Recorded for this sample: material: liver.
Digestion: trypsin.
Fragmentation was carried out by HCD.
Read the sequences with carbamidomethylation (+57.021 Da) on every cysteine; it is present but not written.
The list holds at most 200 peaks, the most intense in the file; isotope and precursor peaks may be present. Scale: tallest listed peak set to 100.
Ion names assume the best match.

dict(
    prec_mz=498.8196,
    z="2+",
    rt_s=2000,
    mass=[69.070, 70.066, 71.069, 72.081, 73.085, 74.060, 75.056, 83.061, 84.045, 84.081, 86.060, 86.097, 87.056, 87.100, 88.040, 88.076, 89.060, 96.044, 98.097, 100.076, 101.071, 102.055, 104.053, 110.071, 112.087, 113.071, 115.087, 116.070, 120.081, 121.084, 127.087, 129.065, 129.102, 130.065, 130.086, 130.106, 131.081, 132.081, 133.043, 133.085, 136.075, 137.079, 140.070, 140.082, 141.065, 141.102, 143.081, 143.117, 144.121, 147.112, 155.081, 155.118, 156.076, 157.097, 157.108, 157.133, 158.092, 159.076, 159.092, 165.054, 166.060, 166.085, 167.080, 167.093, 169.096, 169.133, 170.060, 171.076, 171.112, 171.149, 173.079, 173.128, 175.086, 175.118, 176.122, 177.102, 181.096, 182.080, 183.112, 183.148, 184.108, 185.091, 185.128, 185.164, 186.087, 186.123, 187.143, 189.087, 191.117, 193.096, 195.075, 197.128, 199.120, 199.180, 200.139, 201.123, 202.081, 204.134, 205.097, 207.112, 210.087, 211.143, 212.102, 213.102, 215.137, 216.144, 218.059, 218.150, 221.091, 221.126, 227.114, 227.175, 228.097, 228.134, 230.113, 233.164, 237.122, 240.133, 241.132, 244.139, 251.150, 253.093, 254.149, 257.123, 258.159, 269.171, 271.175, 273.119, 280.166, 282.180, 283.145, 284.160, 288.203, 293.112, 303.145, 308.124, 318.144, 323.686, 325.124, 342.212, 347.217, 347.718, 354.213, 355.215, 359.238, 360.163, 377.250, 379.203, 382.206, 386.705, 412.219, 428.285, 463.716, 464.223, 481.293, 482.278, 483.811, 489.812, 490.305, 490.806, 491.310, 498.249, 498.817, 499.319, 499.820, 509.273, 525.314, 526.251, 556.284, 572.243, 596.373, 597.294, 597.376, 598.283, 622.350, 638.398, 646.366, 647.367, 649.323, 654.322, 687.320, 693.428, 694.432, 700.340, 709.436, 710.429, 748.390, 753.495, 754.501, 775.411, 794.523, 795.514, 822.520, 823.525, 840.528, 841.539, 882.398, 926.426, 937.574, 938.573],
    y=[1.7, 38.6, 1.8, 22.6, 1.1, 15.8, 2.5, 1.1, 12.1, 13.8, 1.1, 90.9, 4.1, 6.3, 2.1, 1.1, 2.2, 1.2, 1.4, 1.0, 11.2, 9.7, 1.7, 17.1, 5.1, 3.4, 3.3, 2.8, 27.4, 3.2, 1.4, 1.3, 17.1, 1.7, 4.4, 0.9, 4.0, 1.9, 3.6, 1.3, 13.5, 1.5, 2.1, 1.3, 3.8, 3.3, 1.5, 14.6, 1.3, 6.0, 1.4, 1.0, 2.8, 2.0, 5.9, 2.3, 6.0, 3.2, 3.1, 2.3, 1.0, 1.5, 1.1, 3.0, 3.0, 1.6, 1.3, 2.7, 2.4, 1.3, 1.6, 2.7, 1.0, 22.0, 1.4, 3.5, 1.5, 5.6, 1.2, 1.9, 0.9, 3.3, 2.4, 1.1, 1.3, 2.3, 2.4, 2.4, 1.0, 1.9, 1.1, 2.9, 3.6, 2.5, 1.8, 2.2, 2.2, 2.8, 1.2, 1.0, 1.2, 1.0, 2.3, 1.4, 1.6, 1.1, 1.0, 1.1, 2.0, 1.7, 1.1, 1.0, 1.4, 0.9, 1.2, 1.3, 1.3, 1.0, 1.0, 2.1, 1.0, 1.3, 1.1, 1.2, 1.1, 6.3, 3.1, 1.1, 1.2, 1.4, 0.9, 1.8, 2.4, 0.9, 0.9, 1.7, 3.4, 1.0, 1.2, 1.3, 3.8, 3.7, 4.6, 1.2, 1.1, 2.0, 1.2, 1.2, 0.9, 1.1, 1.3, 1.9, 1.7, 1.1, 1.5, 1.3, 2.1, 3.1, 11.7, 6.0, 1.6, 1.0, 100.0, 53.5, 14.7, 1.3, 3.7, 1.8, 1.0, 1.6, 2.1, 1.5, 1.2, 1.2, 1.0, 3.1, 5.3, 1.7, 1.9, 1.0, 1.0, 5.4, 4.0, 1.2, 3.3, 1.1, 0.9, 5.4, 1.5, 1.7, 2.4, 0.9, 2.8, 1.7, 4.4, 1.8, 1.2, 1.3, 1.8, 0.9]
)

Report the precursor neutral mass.
Neutral mass = 2 × (m/z − 1.00728) = 995.625 Da.

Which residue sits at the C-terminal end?
Arginine (R)

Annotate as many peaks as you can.
70.07 [P immonium], 71.07 [P immonium isotope], 86.10 [L/I immonium], 87.10 [L/I immonium isotope], 112.09 [R-NH3 immonium], 157.11 [y1-H2O], 158.09 [y1-NH3], 175.12 [y1], 176.12 [y1 isotope], 216.14 [a2], 227.11 [b2-NH3], 244.14 [b2], 271.18 [y2-NH3], 282.18 [int(PAL)], 288.20 [y2], 342.21 [y3-NH3], 359.24 [y3], 377.25 [y7++], 489.81 [precursor-H2O++], 490.31 [precursor-NH3++], 490.81 [precursor-NH3++ isotope], 491.31 [precursor-NH3++ 2nd isotope], 498.82 [precursor++], 499.32 [precursor++ isotope], 499.82 [precursor++ 2nd isotope], 525.31 [b5], 638.40 [b6], 709.44 [b7], 753.50 [y7], 754.50 [y7 isotope], 794.52 [a8], 822.52 [b8], 823.53 [b8 isotope], 840.53 [y8], 841.54 [y8 isotope]

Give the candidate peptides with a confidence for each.
RSPALIALR
Probability: 0.98

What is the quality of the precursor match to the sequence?
Computed m/z 498.8193, giving +0.7 ppm error.

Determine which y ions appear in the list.
y1, y2, y3, y7 and y8.

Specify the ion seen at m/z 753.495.
What appears at m/z 753.495 is y7, namely the last 7 residues (PALIALR), charge 1+.